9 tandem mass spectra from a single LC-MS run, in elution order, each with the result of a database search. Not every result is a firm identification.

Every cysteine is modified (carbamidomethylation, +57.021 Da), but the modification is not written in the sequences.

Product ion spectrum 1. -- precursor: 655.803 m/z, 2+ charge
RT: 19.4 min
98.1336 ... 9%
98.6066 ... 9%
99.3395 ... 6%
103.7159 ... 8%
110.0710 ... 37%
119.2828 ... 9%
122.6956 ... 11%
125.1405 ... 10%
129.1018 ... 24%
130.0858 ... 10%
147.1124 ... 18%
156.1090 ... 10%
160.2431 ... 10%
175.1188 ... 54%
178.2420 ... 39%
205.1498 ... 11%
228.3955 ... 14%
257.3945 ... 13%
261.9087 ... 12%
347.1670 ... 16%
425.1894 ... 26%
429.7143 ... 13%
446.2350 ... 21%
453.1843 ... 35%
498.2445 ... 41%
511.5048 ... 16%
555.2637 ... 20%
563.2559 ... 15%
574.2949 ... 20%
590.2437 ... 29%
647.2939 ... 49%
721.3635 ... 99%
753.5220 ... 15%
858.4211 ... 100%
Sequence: no confident match
Observed mass: 1309.591 Da

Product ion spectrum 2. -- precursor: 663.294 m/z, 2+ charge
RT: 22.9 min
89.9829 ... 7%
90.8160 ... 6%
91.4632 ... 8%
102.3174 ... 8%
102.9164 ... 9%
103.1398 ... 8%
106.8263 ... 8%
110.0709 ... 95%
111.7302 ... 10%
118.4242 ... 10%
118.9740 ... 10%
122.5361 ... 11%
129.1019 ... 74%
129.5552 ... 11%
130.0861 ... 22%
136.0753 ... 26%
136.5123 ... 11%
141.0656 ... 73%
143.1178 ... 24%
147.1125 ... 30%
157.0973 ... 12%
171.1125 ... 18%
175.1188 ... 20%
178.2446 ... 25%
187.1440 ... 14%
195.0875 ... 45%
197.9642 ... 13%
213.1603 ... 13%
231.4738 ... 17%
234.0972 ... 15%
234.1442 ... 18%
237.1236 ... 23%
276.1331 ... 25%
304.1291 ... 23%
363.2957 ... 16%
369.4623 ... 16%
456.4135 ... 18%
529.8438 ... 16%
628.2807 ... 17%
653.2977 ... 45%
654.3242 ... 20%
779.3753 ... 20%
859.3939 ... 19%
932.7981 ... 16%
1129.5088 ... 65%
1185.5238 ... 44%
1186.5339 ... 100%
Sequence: unidentified
Observed mass: 1324.573 Da

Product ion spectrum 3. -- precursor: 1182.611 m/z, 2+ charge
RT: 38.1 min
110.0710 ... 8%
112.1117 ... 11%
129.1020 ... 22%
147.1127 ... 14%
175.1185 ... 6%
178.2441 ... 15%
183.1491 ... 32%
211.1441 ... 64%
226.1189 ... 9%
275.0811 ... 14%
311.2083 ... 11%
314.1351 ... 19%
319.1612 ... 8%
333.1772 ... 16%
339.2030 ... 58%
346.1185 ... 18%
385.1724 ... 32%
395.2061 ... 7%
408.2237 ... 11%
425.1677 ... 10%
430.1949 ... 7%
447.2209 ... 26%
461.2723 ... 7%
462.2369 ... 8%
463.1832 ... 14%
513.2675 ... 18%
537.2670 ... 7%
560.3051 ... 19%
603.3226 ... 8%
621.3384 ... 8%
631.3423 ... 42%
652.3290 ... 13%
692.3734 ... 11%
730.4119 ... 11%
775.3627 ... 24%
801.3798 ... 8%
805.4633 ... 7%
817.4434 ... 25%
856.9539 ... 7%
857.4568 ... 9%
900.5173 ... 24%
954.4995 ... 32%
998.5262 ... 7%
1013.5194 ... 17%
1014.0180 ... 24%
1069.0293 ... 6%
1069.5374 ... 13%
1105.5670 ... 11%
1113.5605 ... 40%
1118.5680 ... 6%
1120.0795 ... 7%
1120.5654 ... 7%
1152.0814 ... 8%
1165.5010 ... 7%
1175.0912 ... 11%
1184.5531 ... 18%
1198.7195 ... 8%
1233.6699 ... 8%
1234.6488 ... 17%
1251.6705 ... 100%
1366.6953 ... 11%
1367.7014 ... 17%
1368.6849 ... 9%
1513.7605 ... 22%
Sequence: IAQPTDAKFDPSIYSVALNGEK, probability 0.90
Elemental formula: C106H166N26O35
Intensity explained: 30%
Species: Prevotella intermedia
Observed mass: 2363.207 Da
Stretches of unproven order: I1-Y14, G20-E21
Labelled peaks:
| m/z | ion |
|---|---|
| 129.1020 | y1-H2O |
| 147.1127 | y1 |
| 314.1351 | internal PTD |
| 333.1772 | y3 |
| 385.1724 | internal PTDA |
| 430.1949 | y4-NH3 |
| 447.2209 | y4 |
| 462.2369 | internal DAKF |
| 513.2675 | internal PTDAK |
| 560.3051 | y5 |
| 631.3423 | y6 |
| 730.4119 | y7 |
| 817.4434 | y8 |
| 954.4995 | b9-H2O |
| 1069.5374 | b10-H2O |
| 1366.6953 | b13-H2O |
| 1367.7014 | b13-H2O M+1 |

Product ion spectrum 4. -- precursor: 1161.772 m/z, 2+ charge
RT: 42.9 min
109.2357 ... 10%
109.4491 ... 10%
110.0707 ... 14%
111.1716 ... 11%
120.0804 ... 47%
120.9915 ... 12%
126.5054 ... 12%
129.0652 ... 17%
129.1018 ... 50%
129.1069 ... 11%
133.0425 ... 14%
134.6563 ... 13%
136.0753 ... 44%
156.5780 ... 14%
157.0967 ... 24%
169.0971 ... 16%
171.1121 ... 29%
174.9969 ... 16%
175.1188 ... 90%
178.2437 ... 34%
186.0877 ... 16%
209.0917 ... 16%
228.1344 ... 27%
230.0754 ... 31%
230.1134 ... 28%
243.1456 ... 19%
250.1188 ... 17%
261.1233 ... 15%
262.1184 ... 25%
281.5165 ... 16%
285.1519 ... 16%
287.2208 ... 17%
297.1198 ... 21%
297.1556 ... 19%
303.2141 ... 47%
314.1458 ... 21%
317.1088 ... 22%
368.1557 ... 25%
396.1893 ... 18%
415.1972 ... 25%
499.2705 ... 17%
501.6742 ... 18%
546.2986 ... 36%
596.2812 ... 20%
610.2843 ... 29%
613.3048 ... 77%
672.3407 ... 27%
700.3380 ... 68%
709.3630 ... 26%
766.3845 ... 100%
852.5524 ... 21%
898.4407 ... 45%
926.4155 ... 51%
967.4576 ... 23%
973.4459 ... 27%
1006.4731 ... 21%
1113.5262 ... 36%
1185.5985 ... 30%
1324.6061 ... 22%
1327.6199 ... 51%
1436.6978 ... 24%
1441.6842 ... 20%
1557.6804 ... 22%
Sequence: unidentified
Observed mass: 2321.529 Da

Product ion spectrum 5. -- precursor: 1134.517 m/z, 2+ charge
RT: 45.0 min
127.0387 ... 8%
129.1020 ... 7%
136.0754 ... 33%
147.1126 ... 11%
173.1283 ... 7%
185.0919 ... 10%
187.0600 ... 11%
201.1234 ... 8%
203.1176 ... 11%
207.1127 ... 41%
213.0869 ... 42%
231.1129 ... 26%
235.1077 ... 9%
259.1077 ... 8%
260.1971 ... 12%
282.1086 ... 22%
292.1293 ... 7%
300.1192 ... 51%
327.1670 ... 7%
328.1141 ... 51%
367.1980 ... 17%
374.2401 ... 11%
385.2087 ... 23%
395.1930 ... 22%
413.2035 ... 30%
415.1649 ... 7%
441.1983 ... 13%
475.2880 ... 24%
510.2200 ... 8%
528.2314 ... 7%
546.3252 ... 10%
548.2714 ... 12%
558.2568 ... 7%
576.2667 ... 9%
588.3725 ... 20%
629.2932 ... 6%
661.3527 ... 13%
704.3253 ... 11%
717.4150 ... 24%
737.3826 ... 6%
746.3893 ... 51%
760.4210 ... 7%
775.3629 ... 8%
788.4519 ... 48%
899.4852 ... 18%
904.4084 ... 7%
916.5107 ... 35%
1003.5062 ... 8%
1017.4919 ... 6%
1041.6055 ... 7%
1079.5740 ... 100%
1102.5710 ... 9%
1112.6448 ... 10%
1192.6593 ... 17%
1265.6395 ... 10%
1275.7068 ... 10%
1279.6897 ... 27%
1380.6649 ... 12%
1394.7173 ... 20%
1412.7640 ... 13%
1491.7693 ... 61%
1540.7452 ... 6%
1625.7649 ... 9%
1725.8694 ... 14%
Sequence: not identified
Observed mass: 2267.019 Da
Some peaks fit a peptide that may have been co-isolated: SLPDDISSADYVQDVDQSALK (2+), giving y1 147.1126, b2 201.1234, y2 260.1971, b4 413.2035, b5 528.2314, y5 546.3252, y6 661.3527, y7 760.4210, y9 1003.5062, y10 1102.5710, y11 1265.6395, y12 1380.6649, y15 1625.7649

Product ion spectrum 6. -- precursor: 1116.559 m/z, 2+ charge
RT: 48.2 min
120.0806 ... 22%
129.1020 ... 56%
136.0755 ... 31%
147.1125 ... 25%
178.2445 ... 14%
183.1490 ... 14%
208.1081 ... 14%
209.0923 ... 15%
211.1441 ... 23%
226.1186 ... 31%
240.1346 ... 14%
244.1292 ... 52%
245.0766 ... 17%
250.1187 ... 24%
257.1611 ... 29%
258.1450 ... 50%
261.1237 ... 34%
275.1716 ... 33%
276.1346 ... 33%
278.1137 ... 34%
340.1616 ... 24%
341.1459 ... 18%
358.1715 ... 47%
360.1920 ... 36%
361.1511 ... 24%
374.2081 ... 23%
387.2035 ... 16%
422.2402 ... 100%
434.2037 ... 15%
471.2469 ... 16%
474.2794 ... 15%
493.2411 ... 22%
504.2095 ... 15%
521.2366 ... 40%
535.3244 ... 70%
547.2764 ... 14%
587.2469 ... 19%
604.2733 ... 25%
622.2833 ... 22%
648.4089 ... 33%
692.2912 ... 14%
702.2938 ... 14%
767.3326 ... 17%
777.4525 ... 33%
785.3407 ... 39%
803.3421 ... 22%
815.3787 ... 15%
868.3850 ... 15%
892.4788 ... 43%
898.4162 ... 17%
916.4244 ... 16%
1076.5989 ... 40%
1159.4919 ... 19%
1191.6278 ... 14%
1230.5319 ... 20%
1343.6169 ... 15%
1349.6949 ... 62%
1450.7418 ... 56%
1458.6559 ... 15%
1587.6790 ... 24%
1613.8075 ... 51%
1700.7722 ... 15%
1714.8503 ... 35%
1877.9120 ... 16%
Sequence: no reliable match
Observed mass: 2231.103 Da

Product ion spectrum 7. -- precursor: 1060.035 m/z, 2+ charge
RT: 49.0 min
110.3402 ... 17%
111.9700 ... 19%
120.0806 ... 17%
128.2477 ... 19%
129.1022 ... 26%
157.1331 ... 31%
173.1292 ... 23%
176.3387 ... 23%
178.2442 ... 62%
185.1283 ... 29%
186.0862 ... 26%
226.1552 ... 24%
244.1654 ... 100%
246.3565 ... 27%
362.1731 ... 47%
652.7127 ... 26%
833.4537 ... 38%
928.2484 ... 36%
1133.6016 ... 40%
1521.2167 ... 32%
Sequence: no reliable match
Observed mass: 2118.055 Da

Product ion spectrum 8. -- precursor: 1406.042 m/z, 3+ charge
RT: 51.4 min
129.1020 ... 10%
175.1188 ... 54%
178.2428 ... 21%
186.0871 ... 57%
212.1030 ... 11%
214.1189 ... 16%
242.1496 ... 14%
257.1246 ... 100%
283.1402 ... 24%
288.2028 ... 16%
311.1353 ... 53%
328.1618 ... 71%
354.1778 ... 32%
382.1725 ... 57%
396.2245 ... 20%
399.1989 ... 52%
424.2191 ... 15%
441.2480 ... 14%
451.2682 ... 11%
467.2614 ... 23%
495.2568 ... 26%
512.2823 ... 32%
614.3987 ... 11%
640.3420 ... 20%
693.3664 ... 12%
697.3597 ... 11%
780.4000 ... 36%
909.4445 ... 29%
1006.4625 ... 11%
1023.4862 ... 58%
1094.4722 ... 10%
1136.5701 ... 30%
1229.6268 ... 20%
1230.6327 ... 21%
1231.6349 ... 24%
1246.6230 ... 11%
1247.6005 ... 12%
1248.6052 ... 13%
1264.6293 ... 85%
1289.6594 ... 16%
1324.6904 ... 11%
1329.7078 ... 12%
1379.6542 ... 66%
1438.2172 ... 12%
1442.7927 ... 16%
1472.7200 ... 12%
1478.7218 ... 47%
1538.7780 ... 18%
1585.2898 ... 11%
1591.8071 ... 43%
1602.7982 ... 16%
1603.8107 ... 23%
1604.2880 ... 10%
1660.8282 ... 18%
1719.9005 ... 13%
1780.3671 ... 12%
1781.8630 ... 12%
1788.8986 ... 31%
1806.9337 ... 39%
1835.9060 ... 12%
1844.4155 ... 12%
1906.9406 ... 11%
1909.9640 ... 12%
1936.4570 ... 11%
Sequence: no peptide assigned
Observed mass: 4215.104 Da

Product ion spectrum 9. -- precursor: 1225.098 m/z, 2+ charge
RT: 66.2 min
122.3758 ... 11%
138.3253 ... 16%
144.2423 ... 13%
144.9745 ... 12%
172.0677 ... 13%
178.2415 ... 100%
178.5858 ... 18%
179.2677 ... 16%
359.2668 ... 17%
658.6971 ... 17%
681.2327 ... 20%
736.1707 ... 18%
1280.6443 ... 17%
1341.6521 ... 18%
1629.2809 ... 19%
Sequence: [Gln->pyro-Glu]-QM[Oxidation]GNHNVSGYLWYVINNTIVK, probability 0.60; or something unlisted, probability 0.40
Observed mass: 2448.181 Da
Labelled peaks:
| m/z | ion |
|---|---|
| 359.2668 | y3 |
| 681.2327 | b6 |

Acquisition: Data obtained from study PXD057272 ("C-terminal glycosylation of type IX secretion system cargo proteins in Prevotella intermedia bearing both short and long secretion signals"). The biological material was derived from Prevotella intermedia ATCC 25611 = DSM 20706. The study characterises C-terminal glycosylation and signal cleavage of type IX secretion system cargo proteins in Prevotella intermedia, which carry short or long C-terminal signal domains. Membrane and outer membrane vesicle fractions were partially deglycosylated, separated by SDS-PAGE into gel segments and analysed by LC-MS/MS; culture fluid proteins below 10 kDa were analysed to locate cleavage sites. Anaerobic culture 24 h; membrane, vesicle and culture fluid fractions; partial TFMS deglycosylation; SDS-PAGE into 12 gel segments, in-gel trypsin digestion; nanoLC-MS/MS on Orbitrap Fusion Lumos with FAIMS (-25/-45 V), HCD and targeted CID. Conditions of this sample: strain: ATCC 25611; medium: brain-heart infusion and tryptic soy broth with hemin, vitamin K and cysteine; time: 24 h growth. The peptides come from proteins digested with trypsin. The mass spectrometer was Orbitrap Fusion Lumos.